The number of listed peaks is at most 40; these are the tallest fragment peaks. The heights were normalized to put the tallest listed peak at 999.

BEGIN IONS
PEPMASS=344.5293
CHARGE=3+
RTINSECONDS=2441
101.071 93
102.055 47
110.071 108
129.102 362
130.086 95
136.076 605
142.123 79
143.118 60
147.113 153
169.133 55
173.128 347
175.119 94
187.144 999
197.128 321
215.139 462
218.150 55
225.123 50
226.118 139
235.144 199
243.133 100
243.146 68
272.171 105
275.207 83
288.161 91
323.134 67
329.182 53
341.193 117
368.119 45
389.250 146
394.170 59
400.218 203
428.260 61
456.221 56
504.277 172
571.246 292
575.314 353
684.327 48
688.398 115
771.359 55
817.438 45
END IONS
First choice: TIELADNKK (0.99)
PTMs: none | Elemental formula: C44H78N12O16 | Calculated monoisotopic mass: 1030.5659 Da | Backbone bonds with an ion: 7 of 8 | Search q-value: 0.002 | Order not shown by the fragments: T1-I2
Fragment ions: Imm-E = 102.055, y1-18 = 129.102, y1-17 = 130.086, y1 = 147.113, a2 = 187.144, b2-18 = 197.128, b2 = 215.139, internal IE-18 = 225.123, internal IE = 243.133, internal NK = 243.146, y2 = 275.207, y5^2+ = 288.161, y3 = 389.250, y7-18^2+ = 400.218, y4 = 504.277, y5 = 575.314, y6 = 688.398, y7 = 817.438

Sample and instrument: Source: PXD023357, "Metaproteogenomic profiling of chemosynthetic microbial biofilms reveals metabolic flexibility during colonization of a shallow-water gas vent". Proteolytic enzyme: trypsin.